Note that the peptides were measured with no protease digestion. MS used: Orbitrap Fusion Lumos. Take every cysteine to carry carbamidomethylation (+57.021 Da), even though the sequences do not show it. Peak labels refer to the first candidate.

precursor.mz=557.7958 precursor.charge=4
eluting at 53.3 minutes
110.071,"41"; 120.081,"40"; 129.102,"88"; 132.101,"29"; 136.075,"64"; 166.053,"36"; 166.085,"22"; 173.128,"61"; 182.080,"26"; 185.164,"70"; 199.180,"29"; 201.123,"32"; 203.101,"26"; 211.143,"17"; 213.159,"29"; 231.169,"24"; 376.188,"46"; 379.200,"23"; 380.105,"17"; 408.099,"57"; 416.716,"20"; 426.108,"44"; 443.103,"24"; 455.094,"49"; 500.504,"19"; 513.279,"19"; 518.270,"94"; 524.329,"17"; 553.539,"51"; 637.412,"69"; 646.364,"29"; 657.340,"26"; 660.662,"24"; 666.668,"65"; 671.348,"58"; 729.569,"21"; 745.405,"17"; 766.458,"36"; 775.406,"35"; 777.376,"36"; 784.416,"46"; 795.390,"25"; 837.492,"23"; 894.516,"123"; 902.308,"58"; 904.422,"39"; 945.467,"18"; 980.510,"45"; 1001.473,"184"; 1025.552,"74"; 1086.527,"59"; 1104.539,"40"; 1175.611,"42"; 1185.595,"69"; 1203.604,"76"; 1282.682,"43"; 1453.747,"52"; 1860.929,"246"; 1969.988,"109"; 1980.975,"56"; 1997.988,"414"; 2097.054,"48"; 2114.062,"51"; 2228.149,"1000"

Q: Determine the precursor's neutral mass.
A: 2227.154 Da, calculated as (m/z − 1.00728) × 4.

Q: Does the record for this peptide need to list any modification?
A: No, nothing to report.

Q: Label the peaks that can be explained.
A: [(132.10, "y1"), (231.17, "y2"), (524.33, "y4"), (637.41, "y5"), (766.46, "y6"), (837.49, "y7"), (894.52, "y8"), (1025.55, "y9"), (513.28, "y9++"), (1282.68, "y12"), (1453.75, "y14"), (518.27, "b4"), (646.36, "b5"), (775.41, "b6"), (416.72, "b7++"), (1104.54, "b10"), (1203.60, "b11"), (1860.93, "b17"), (1997.99, "b18"), (666.67, "b18+++"), (2097.05, "b19"), (213.16, "y2-H2O"), (120.08, "b2-NH3++"), (379.20, "b6-H2O++"), (1086.53, "b10-H2O"), (1185.60, "b11-H2O"), (1980.98, "b18-NH3"), (1175.61, "a11"), (1969.99, "a18"), (553.54, "prec-NH3++++"), (2228.15, "prec"), (173.13, "internal TV-CO"), (201.12, "internal TV"), (110.07, "Imm-H")]

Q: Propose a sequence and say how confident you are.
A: RVFDKEGNGTVMGAEIRHVL
Match confidence: good
Other possibilities: RVFDKEGNGTVMGAELRHVL - speculative
The I/L forms fit the peaks equally well.

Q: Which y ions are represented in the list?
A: y1, y2, y4, y5, y6, y7, y8, y9, y12 and y14.

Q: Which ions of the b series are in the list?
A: b4, b5, b6, b7, b10, b11, b17, b18 and b19.